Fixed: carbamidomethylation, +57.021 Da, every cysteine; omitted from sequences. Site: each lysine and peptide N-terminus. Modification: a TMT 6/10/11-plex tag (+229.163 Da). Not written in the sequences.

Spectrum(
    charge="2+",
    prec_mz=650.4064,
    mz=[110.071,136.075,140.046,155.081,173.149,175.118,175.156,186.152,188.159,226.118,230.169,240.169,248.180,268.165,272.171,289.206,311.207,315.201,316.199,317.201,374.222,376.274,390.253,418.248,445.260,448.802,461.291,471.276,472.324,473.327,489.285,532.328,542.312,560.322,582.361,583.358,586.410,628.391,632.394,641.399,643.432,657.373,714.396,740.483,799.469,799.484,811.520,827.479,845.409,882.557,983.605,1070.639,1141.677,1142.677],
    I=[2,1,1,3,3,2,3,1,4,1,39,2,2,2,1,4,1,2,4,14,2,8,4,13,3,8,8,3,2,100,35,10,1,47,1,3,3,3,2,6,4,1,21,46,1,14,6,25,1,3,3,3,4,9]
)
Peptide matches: {"STAAPGIPK": "99%"}
Calculated monoisotopic mass: 1298.7964 Da; Precursor error: +1.4 ppm; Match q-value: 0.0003; Measured neutral mass: 1298.798 Da
Assigned peaks: 155.081 (internal PG), 226.118 (internal APG), 230.169 (whole tag), 268.165 (internal PGI), 289.206 (a1), 317.201 (b1), 376.274 (y1), 390.253 (a2), 418.248 (b2), 461.291 (a3), 471.276 (b3-18), 473.327 (y2), 489.285 (b3), 532.328 (a4), 542.312 (b4-18), 560.322 (b4), 586.410 (y3), 641.399 (prec-18(2+)), 643.432 (y4), 657.373 (b5), 714.396 (b6), 740.483 (y5), 799.484 (a7), 811.520 (y6), 827.479 (b7), 882.557 (y7), 983.605 (y8)

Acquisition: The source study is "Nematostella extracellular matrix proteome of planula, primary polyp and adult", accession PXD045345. Species sampled: Nematostella vectensis. Experimental condition: material: decellularized mesoglea (extracellular matrix). The digesting enzyme was trypsin. Acquired on Q Exactive.